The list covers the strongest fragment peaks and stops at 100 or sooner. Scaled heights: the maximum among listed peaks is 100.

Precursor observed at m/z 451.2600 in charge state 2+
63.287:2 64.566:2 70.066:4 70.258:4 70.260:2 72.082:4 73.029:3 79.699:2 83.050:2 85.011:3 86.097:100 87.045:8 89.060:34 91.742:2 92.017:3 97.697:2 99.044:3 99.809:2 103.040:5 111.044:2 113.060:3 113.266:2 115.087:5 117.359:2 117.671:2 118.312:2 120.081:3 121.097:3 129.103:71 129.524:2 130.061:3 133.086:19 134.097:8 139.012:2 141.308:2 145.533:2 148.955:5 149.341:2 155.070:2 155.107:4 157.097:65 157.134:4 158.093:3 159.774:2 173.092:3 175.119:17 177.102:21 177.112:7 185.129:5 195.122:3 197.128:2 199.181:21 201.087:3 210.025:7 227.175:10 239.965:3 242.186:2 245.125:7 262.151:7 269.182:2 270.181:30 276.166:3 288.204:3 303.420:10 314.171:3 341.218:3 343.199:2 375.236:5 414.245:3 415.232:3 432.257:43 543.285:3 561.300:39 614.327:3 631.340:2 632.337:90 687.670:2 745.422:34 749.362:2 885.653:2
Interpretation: [+43.0058]-LLAEGLSR
Estimated confidence: high
Chemical formula: C38H68N12O13 | Error: +2.8 ppm | Share of listed intensity explained: 67% | Bonds covered: 7 of 7 | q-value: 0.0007
Annotation:
- immonium L/I, 86.097
- y6, 632.337
- a1, 129.103
- b1, 157.097
- y4, 432.257
- y5, 561.300
- y7, 745.422
- b2, 270.181
- y1, 175.119
- y2-NH3, 245.125
- y2, 262.151
- y3, 375.236
- LA internal, 185.129
- LA-CO internal, 157.134
- AE internal, 201.087
- y5-H2O, 543.285
- y4-H2O, 414.245
- b3, 341.218
- y4-NH3, 415.232
- y1-NH3, 158.093
- AE-CO internal, 173.092
- LAE internal, 314.171
- y6-H2O, 614.327
- a2, 242.186

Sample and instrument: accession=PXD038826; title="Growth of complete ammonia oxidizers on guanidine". In terms of species, the sample is from Candidatus Nitrospira inopinata. Digestion enzyme: trypsin. Instrument used: Q Exactive HF. Fragmentation used: HCD.